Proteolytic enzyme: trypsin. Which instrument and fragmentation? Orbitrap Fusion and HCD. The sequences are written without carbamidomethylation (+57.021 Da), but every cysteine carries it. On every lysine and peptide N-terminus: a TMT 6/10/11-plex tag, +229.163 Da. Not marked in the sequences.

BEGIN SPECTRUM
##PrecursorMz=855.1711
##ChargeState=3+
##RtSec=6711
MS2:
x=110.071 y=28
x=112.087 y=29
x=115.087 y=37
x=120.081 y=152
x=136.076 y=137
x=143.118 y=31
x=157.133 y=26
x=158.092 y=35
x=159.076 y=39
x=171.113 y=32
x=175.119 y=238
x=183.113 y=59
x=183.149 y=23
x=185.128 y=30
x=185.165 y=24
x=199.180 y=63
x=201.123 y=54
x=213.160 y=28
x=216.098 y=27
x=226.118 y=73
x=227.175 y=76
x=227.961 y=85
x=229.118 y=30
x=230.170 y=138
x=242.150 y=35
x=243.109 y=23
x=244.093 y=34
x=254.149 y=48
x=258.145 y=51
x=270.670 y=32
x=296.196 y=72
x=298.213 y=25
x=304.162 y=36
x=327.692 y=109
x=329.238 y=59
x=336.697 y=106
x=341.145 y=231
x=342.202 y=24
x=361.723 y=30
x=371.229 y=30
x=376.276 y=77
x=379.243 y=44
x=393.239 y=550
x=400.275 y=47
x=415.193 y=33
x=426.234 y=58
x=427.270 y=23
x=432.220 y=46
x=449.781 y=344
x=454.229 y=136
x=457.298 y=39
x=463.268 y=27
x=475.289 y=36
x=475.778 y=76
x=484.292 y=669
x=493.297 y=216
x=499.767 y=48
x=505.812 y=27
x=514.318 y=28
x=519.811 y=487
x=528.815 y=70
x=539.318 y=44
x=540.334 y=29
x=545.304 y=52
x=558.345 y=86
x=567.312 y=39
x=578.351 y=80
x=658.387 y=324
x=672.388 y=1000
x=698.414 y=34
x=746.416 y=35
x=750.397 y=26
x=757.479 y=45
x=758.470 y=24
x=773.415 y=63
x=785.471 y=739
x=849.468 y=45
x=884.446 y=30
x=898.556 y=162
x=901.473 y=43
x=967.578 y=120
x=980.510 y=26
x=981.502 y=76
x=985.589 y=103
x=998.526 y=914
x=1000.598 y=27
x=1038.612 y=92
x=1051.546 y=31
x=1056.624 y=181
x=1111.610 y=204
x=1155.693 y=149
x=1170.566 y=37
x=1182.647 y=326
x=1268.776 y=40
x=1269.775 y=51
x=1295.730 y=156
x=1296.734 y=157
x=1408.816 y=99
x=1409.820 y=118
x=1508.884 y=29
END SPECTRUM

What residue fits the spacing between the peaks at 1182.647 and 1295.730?
Measured gap 113.083 versus residue mass 113.084: a match to leucine or isoleucine (L/I).

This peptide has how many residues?
The peptide is 22 residues long.

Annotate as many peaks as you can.
175.119: y1+ +R
304.162: y2+ +E
432.220: y3+ +Q
545.304: y4+ +L
658.387: y5+ +L
773.415: y6+ +D
901.473: y7+ +Q
998.526: y8+ +P
499.767: y8++
1111.610: y9+ +L
1182.647: y10+ +A
1295.730: y11+ +I
1408.816: y12+ +L
329.238: b1+ +V
400.275: b2+ +A
457.298: b3+ +G
558.345: b4+ +T
672.388: b5+ +N
785.471: b6+ +L
898.556: b7+ +L
985.589: b8+ +S
1056.624: b9+ +A
1155.693: b10+ +V
1268.776: b11+ +L
158.092: y1-NH3+
415.193: y3-NH3+
884.446: y7-NH3+
980.510: y8-H2O+
981.502: y8-NH3+
540.334: b4-H2O+
967.578: b8-H2O+
1038.612: b9-H2O+
757.479: a6+
143.118: internal-AV-CO
157.133: internal-IA-CO
159.076: internal-GT
171.113: internal-AV
183.113: internal-LS-H2O
185.128: internal-IA
185.165: internal-VL-CO
199.180: internal-LL-CO
201.123: internal-LS
213.160: internal-VL
216.098: internal-TN
226.118: internal-PQ
227.175: internal-LL
229.118: internal-DL
242.150: internal-LQ
244.093: internal-QD
258.145: internal-SAV
298.213: internal-LIA
341.145: internal-PQD
342.202: internal-DLL
371.229: internal-LSAV
454.229: internal-LPQD
567.312: internal-PQDLL
112.087: immonium R-NH3
230.170: tag ion
1269.775: b11+ iso1
1296.734: y11+ iso1
1409.820: y12+ iso1

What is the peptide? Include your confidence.
VAGTNLLSAVLIALPQDLLQER
Est. probability: 99%

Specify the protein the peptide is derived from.
MMS19 nucleotide excision repair protein (Mms19, Q95U54), residues 57 to 78.

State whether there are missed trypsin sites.
Missed cleavages: none.